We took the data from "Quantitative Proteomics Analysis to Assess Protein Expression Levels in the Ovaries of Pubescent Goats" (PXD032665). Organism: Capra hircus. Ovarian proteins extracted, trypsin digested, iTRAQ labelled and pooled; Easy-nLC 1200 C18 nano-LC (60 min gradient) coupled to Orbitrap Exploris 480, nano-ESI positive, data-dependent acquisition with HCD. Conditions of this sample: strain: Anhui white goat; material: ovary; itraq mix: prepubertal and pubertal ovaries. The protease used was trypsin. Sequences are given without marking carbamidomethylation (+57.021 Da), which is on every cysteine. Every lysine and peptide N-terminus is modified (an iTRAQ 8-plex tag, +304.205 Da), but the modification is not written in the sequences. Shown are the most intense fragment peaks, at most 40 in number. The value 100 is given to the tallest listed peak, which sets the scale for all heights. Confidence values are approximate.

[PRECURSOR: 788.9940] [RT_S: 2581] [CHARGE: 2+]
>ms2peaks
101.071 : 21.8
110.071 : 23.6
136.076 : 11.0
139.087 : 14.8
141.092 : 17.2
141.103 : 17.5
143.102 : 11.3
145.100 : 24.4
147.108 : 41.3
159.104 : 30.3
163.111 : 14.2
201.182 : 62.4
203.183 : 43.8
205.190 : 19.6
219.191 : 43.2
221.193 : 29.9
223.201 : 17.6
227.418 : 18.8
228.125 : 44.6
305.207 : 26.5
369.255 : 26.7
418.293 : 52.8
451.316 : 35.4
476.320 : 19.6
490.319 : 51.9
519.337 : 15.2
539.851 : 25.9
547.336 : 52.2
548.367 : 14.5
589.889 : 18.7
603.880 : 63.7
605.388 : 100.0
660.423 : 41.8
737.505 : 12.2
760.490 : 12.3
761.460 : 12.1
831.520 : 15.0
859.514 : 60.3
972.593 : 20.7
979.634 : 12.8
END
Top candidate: LELQAIPGK
Confidence: 95%
Chemical formula: C58[13C]14H125N17[15N]2O19; Monoisotopic mass: 1575.9810 Da; Stretches of unproven order: Q4-A5, P7-G8
Peak assignments: 451.316 y(1), 605.388 y(3), 418.293 b(1), 547.336 b(2), 660.423 b(3), 859.514 b(5), 972.593 b(6), 519.337 a(2), 831.520 a(5), 101.071 immonium Q